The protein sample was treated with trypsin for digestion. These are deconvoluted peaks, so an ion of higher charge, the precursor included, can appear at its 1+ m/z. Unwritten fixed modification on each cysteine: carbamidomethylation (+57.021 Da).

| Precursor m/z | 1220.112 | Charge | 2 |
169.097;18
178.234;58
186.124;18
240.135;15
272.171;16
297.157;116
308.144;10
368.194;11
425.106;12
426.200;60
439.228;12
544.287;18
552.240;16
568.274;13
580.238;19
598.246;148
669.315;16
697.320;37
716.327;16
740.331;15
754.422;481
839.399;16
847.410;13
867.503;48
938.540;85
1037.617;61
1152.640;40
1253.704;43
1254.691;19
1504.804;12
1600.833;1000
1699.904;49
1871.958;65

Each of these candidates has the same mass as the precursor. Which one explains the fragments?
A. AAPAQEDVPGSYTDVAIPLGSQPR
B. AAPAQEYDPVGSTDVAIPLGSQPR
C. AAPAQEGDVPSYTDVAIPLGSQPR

C - AAPAQEGDVPSYTDVAIPLGSQPR.

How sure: 0.98
Peak identities: 272.171 is y2, 544.287 is y5, 754.422 is y7, 867.503 is y8, 938.540 is y9, 1037.617 is y10, 1152.640 is y11, 1253.704 is y12, 1600.833 is y15, 1699.904 is y16, 1871.958 is y18, 240.135 is b3, 439.228 is b5, 568.274 is b6, 740.331 is b8, 839.399 is b9, 169.097 is internal AP, 297.157 is internal PAQ, 368.194 is internal APAQ, 426.200 is internal PAQE, 598.246 is internal PAQEGD